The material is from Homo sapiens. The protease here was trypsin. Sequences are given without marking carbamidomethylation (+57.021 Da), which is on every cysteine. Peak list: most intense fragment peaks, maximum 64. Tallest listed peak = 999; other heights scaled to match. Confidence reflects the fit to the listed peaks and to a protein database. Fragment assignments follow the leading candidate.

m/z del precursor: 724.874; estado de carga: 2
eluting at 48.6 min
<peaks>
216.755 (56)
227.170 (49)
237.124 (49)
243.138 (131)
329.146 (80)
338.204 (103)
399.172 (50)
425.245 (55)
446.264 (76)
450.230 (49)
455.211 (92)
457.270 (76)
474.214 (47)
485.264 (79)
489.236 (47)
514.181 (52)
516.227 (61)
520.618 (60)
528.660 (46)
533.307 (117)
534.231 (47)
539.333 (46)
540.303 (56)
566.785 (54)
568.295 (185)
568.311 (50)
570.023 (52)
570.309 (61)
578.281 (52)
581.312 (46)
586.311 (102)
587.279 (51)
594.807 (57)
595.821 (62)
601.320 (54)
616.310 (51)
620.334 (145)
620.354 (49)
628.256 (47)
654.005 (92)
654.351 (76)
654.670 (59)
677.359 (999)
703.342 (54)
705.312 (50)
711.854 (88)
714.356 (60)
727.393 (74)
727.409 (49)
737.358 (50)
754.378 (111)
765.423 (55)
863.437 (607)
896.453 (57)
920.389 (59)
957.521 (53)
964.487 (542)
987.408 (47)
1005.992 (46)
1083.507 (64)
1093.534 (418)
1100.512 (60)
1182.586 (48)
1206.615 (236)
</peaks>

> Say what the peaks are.
533.307 (y5), 620.334 (y6 +S), 677.359 (y7 +G), 863.437 (y8 +W), 964.487 (y9 +T), 1093.534 (y10 +E), 1206.615 (y11 +L), 243.138 (b2 +EL), 485.264 (b4 +LE), 586.311 (b5 +T), 594.807 (y11-H2O 2+), 338.204 (b3-H2O), 568.295 (b5-H2O), 754.378 (b6-H2O), 457.270 (a4)

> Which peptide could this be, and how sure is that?
ELLETWGSSSAIR
How sure: 0.99
Lower-ranked matches: none

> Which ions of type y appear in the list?
y5, y6, y7, y8, y9, y10 and y11.

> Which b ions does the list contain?
b2, b4 and b5.